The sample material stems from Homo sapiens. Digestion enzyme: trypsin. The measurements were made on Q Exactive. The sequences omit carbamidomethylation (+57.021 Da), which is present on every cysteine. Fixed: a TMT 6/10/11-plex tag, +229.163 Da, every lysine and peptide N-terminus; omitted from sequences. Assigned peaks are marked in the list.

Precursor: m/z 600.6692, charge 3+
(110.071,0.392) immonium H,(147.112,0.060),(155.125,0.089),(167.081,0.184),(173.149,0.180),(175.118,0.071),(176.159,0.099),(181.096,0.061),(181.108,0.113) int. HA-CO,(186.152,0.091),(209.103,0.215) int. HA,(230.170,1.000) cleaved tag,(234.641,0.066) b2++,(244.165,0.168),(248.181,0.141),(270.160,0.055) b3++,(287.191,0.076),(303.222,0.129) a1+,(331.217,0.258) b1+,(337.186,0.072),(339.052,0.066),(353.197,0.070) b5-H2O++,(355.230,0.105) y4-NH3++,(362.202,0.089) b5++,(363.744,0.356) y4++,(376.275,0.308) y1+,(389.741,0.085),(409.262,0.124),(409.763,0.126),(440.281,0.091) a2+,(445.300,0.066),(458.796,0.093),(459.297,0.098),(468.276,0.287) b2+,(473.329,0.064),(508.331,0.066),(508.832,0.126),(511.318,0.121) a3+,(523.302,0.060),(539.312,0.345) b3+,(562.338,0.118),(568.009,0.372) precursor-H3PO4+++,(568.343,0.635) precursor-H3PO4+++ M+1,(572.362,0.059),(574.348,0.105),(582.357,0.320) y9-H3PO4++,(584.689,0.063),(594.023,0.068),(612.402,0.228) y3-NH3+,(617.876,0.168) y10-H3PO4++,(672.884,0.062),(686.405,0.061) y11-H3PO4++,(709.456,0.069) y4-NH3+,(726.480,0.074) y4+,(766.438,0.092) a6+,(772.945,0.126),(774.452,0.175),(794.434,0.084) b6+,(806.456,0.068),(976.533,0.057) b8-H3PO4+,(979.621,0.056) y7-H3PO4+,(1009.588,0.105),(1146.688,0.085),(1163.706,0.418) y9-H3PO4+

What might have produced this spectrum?
1. THAPSALS(+79.97)PPRK (95%)

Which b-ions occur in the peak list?
b1, b2, b3, b5 and b6.

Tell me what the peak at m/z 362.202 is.
The peak at m/z 362.202 is the ion b5++, which here means the first 5 residues (THAPS), charge 2+.

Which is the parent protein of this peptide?
Trinucleotide repeat-containing gene 18 protein (TNRC18, O15417), residues 1533 to 1544.